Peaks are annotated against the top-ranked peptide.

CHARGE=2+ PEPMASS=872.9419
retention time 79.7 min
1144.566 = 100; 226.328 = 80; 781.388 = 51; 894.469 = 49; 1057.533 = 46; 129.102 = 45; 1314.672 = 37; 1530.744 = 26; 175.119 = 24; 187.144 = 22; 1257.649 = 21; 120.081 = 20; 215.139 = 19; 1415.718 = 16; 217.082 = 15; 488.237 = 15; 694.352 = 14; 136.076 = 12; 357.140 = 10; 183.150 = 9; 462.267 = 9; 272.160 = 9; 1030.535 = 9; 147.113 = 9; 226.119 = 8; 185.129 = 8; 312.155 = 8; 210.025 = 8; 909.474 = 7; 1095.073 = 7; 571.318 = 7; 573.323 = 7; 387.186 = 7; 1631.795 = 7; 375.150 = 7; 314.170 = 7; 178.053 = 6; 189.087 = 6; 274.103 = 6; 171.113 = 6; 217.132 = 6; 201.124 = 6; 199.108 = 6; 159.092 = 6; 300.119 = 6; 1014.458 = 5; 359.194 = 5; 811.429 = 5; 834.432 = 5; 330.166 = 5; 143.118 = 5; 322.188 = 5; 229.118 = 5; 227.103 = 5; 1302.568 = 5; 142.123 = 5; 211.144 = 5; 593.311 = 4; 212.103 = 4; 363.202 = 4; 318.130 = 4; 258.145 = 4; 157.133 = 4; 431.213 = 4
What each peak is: [(136.08, "immonium Y"), (143.12, "int. GL-CO"), (171.11, "int. GL"), (175.12, "y1"), (187.14, "a2"), (189.09, "int. ST"), (201.12, "int. LS"), (215.14, "b2"), (217.08, "int. TD"), (258.15, "int. GLS"), (272.16, "int. TGL"), (274.10, "int. DTG"), (300.12, "int. TDT-H2O"), (312.16, "b3-H2O"), (318.13, "int. TDT"), (330.17, "b3"), (359.19, "int. TGLS"), (375.15, "int. TDTG"), (387.19, "int. DTGL"), (431.21, "b4"), (462.27, "y4"), (488.24, "b5"), (593.31, "y5"), (694.35, "y6"), (781.39, "y7"), (894.47, "y8"), (1057.53, "y9"), (1144.57, "y10"), (1257.65, "y11"), (1314.67, "y12"), (1415.72, "y13"), (1530.74, "y14"), (1631.80, "y15")]
Best hit: ITDTGLSYLSTMSSLR
Confidence in the match: firm
Monoisotopic mass: 1743.8713 Da; Mass error: -1.2 ppm; From protein: F-box/LRR-repeat protein 16 (Fbxl16, Q5MJ12); Residues: 385-400; Protein's organism: Rattus norvegicus; Neutral mass: 1743.869 Da

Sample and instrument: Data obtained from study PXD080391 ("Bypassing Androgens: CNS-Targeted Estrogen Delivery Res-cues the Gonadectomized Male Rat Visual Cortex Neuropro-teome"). Organism of origin: Rattus norvegicus. Conditions of this sample: strain: Brown Norway; material: visual cortex. Proteins were digested with trypsin. Mass spectrometer: Orbitrap Exploris 480.